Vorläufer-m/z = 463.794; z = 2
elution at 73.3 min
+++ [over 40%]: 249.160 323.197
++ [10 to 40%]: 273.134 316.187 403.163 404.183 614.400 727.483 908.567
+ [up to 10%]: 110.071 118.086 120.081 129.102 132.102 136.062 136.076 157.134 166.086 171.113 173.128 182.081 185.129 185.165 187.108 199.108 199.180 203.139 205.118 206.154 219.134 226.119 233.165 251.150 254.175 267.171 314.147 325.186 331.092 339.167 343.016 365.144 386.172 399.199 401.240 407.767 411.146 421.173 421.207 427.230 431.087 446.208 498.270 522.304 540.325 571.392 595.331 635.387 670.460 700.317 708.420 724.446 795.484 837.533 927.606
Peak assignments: y1 +L 132.102, y2 +A 203.139, y6 614.400, y7 +L 727.483, b5 540.325, b7 +LA 724.446, b8 +A 795.484, y2-H2O 185.129
Assignment: AQLARLAAL
Confidence: 90%
Competing matches: none found
Mods: none
Calculated monoisotopic mass: 925.5709 Da
Backbone bonds with an ion: 5 of 8
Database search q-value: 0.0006
Protein: Unconventional myosin-XVB (MYO15B, Q96JP2)
Species: Homo sapiens
Order taken from the database: A1-Q2, A4-R5, L6-A7

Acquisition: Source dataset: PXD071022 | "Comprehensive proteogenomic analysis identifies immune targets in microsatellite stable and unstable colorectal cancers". The sample comes from Homo sapiens. Recorded for this sample: material: primary tumor tissue (colon); clinical group: colorectal adenocarcinoma; extract: HLA class I peptides (W6/32 immunoprecipitation). The peptides were measured without protease digestion. Acquired on Orbitrap Ascend.